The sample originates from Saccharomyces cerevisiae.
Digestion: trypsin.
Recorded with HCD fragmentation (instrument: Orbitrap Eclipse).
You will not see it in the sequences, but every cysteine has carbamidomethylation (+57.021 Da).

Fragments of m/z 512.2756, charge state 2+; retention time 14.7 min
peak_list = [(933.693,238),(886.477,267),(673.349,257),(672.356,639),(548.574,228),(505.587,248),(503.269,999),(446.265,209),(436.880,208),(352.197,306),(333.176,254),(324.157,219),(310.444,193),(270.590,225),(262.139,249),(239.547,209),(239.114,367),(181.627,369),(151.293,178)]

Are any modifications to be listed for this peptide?
No, nothing to report.

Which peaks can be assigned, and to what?
239.114 is b2, 333.176 is y3, 352.197 is b3, 446.265 is y4, 503.269 is prec-H2O^2, 672.356 is y6, 886.477 is y8

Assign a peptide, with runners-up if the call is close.
HTIPEIGEK
Conf.: 0.99
Other possibilities: none close

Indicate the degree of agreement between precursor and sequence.
Compared with the calculated m/z (512.2771), the error amounts to -2.9 ppm.

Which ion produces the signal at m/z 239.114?
That peak, m/z 239.114, is b2: the first 2 residues (HT), charge 1+.

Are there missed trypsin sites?
None.